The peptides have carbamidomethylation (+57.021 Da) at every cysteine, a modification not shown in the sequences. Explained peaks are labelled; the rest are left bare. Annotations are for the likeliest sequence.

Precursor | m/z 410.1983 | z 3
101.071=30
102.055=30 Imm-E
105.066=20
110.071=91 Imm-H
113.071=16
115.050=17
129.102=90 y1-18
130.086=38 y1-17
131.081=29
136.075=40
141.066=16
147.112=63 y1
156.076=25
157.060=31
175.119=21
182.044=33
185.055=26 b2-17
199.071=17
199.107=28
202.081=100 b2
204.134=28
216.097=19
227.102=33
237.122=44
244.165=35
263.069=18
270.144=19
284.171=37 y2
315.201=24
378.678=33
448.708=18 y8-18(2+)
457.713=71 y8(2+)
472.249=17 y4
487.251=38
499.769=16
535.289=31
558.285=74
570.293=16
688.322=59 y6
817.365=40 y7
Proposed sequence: SNIPESESTHK, firm
Precursor error: -0.1 ppm | Cleavages seen: 7 of 10 | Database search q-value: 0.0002 | Observed mass: 1227.573 Da | Residues the ladder does not order: S1-N2, S6-E7, S8-T9

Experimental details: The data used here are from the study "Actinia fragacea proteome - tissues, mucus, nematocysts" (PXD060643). The biological source of the sample is Actinia fragacea. Sample conditions: extract: SDT buffer protein extract, trypsin digest. The digesting enzyme was trypsin. Acquisition instrument: Q Exactive HF.